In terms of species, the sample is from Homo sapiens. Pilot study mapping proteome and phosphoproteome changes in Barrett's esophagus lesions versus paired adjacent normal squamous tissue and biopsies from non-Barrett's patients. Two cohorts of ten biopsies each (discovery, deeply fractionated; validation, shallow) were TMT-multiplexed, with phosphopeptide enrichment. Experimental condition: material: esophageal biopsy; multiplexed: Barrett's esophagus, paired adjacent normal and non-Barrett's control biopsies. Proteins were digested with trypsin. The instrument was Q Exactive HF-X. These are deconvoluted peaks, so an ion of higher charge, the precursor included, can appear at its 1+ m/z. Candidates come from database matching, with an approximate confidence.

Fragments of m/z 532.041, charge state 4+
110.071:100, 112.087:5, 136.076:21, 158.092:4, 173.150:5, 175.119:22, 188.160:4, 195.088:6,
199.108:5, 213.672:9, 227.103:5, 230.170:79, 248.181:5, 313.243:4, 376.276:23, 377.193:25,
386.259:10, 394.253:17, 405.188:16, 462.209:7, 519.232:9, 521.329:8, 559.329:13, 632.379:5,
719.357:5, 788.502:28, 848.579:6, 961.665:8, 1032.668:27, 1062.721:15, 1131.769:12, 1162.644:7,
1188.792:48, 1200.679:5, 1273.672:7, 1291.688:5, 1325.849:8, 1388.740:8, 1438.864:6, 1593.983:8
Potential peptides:
#1 YK[TMT6plex]TDPEMEK[TMT6plex]ELQR, 0.80
#2 anything else, 0.20
Precursor neutral mass: 2124.135 Da
Interpreted peaks: 112.087 immonium R-NH3 | 136.076 immonium Y | 158.092 y1-NH3 | 175.119 y1 | 230.170 whole tag | 521.329 b2 | 1162.644 y7 | 1273.672 y8-H2O | 1291.688 y8 | 1388.740 y9